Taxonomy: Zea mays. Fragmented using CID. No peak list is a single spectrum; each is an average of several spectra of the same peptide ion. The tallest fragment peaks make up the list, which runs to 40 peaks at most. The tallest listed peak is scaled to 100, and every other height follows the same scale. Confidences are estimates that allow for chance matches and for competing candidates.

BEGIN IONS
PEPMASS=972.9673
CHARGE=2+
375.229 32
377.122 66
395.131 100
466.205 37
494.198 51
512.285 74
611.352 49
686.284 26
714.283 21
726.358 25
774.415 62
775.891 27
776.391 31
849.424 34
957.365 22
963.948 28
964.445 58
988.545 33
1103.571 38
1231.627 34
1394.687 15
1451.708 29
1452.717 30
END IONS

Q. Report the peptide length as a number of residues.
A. Its length is 16 residues.

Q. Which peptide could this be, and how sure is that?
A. C(cam)SFVGYQDTLYVHSLR
Assignment confidence: 99%

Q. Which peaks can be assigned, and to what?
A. y3 = 375.229, y4 = 512.285, y5 = 611.352, y6 = 774.415, y8 = 988.545, y9 = 1103.571, y10 = 1231.627, y11 = 1394.687, y12 = 1451.708, y12++ = 726.358, y13++ = 775.891, y14++ = 849.424, b3 = 395.131, b4 = 494.198, b6 = 714.283, b8 = 957.365, b3-H2O = 377.122, a4 = 466.205, a6 = 686.284, parent-H2O++ = 963.948, parent-NH3++ = 964.445, y13++ isotope = 776.391, y12 isotope = 1452.717

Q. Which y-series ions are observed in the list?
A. y3, y4, y5, y6, y8, y9, y10, y11, y12, y13 and y14.

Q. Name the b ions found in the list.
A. b3, b4, b6 and b8.

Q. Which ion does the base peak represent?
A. The ion b3 gives the peak at m/z 395.131; it corresponds to the first 3 residues (CSF), charge 1+.

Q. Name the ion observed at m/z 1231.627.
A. Ion: y10. m/z: 1231.627. Corresponds to the last 10 residues (QDTLYVHSLR), charge 1+.